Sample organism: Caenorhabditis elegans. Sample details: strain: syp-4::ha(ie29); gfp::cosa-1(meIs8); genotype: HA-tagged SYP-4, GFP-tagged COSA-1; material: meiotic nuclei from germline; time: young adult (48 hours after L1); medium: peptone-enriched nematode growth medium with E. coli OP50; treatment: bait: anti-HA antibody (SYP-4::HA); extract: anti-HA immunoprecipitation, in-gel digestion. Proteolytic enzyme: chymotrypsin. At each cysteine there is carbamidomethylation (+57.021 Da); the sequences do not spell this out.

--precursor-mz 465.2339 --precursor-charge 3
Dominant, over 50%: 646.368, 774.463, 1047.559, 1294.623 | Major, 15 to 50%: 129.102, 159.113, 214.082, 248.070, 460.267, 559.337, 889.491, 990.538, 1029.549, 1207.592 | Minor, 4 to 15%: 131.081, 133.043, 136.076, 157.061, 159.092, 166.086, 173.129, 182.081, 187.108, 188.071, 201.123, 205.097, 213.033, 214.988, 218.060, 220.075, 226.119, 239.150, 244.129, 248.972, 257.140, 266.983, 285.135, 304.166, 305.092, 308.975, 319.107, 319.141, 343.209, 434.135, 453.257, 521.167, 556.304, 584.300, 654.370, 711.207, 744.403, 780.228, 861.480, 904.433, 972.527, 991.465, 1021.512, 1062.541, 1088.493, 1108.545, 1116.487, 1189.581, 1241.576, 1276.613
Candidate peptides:
- VSCGTDKSVRVW: 99%
PTMs: only the fixed ones
Molecular formula: C59H96N18O19S
Monoisotopic mass: 1392.6820 Da
Precursor mass error: -1.5 ppm
Intensity explained: 68%
Bonds covered: 11 of 11
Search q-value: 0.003
Neutral mass: 1392.680 Da
Residues whose order the peaks leave open: none
Matched peaks:
y5 646.368
y9 1047.559
y6 774.463
y11 1294.623
y7 889.491
y10 1207.592
int. SC 248.070
y8 990.538
a2 159.113
y4 559.337
y9-H2O 1029.549
y3 460.267
y11-H2O 1276.613
y1 205.097
int. SC-CO 220.075
b2 187.108
int. DK 244.129
imm C(cam) 133.043
int. CG 218.060
y2 304.166
y8-H2O 972.527
a3 319.141
int. CGT 319.107
int. CGTD 434.135
int. SCG 305.092
imm W 159.092
int. SVR 343.209